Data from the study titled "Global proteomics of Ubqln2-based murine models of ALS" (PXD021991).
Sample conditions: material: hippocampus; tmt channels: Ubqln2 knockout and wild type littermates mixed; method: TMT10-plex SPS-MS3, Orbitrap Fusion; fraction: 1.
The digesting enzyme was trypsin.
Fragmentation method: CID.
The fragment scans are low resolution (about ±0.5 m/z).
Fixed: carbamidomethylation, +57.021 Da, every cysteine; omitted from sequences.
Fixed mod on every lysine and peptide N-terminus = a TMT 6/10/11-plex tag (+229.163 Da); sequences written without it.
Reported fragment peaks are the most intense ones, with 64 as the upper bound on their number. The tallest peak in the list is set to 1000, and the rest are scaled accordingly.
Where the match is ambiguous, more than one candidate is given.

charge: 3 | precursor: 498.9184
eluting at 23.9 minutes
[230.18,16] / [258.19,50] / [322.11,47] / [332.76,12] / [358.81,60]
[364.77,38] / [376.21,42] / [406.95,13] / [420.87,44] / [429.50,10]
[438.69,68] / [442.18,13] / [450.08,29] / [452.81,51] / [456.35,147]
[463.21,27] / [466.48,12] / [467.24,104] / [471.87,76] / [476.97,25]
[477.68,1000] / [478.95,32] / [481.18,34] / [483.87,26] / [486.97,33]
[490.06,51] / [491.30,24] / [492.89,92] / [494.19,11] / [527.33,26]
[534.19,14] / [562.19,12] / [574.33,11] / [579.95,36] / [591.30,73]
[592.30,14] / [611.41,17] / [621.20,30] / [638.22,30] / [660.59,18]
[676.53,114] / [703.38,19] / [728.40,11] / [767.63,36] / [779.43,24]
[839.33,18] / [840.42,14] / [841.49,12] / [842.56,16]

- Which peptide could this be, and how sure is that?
  NFM(+15.99)EHGLM(+15.99)VR
Match confidence: 99%

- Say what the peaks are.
  591.30 y5, 364.77 y6++, 638.22 b3, 452.81 b5++, 481.18 b6++, 621.20 b3-NH3, 463.21 a2, 492.89 precursor-H2O+++, 592.30 y5 isotope

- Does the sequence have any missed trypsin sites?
  None.